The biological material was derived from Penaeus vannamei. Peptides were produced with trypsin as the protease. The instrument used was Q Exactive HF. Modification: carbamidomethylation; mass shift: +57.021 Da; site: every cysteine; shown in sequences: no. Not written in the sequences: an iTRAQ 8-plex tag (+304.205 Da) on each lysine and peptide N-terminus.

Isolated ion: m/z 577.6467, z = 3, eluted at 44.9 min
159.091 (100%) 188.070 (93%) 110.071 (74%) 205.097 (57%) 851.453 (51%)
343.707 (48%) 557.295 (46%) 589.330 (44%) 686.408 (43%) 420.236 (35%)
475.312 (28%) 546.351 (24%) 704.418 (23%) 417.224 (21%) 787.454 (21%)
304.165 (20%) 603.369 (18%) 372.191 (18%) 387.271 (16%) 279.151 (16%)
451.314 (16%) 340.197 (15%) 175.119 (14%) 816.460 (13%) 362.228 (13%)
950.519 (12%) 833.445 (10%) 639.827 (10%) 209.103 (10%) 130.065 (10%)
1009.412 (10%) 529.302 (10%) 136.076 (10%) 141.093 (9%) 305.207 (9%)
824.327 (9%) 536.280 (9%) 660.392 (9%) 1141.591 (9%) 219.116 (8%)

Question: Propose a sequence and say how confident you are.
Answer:
* DHWLGLDHIHAL, probability 99%

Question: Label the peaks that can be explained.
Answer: {"110.07": "H immonium", "159.09": "W immonium", "279.15": "b2++", "340.20": "y3", "372.19": "b3++", "420.24": "b1", "529.30": "a2", "557.30": "b2", "639.83": "b8++", "1141.59": "b7"}

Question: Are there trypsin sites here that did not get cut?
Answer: None were missed.

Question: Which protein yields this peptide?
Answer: FreD (C7M84_019614, A0A423SEB7), residues 144 to 155; number of other genes with the same peptide: 1.